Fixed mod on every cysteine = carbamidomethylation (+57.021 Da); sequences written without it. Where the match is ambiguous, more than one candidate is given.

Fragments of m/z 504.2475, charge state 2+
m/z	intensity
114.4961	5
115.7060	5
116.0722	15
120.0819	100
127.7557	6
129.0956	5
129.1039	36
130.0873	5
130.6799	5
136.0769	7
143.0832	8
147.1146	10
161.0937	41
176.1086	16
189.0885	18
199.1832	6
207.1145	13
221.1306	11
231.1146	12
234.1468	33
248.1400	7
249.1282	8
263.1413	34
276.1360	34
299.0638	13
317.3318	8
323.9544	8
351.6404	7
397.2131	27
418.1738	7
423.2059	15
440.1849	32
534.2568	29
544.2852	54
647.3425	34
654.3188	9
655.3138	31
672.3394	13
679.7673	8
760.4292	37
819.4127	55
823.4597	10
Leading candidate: TSFQFYSK
Confidence in the match: almost certain
Mods: none
Calculated monoisotopic mass: 1006.4760 Da
From protein: Cathepsin K (CTSK, P43235)
Protein positions: 254-261
Measured neutral mass: 1006.480 Da
Residues whose order the peaks leave open: T1-S2
What each peak is:
114.4961	5	?
115.7060	5	?
116.0722	15	?
120.0819	100	imm F
127.7557	6	?
129.0956	5	?
129.1039	36	y1-H2O
130.0873	5	y1-NH3
130.6799	5	?
136.0769	7	imm Y
143.0832	8	?
147.1146	10	y1
161.0937	41	a2
176.1086	16	?
189.0885	18	b2
199.1832	6	?
207.1145	13	?
221.1306	11	?
231.1146	12	?
234.1468	33	y2
248.1400	7	int. FQ-CO
249.1282	8	?
263.1413	34	?
276.1360	34	int. FQ
299.0638	13	?
317.3318	8	?
323.9544	8	?
351.6404	7	?
397.2131	27	y3
418.1738	7	?
423.2059	15	int. FQF
440.1849	32	?
534.2568	29	?
544.2852	54	y4
647.3425	34	?
654.3188	9	?
655.3138	31	y5-NH3
672.3394	13	y5
679.7673	8	?
760.4292	37	?
819.4127	55	y6
823.4597	10	?

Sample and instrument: The sample comes from Homo sapiens. Fragmentation was done with HCD.